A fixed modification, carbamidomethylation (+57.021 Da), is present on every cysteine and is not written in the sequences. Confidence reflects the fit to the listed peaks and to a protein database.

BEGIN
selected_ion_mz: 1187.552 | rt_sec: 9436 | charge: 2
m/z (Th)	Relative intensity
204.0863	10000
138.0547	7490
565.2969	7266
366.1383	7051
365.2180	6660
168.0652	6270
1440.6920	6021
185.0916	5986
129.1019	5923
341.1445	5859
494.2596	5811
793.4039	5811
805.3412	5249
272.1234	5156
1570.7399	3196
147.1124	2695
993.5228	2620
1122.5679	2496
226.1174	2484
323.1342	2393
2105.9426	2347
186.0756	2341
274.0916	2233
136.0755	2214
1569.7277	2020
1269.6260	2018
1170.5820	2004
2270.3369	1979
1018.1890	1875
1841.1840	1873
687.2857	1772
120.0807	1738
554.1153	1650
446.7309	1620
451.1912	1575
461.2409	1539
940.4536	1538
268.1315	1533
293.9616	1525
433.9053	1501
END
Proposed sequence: [+42.0106]-AASSQGNFEGNFESLDLAEFAK [0.90]
Monoisotopic mass: 2373.0761 Da | Matched intensity: 54% | Cleavages seen: 12 of 21 | From protein: FUN14 domain-containing protein 2 (FUNDC2, Q9BWH2) | Protein positions: 40-61 | Measured neutral mass: 2373.089 Da | Residues whose order the peaks leave open: A1-A2, S4-F8, G10-N11, S14-L15, D16-L17, F20-A21
Ions assigned:
imm F: 120.0807
y1-H2O: 129.1019
y1: 147.1124
b2: 185.0916
b3: 272.1234
b4-H2O: 341.1445
y3: 365.2180
internal LAEF: 461.2409
y4: 494.2596
y5: 565.2969
y7: 793.4039
b8: 805.3412
y9: 993.5228
y10: 1122.5679
y11: 1269.6260
y13: 1440.6920
y14: 1569.7277
y14 13C: 1570.7399

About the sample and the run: The sample originates from Homo sapiens. Cell proteome digests analysed on a Q Exactive Plus, either as one unfractionated run or after strong cation exchange (SCX) peptide fractionation. Recorded for this sample: method: strong cation exchange fractionation; extract: strong cation exchange peptide fraction; fraction: SCX fraction 3. The method of fragmentation was HCD.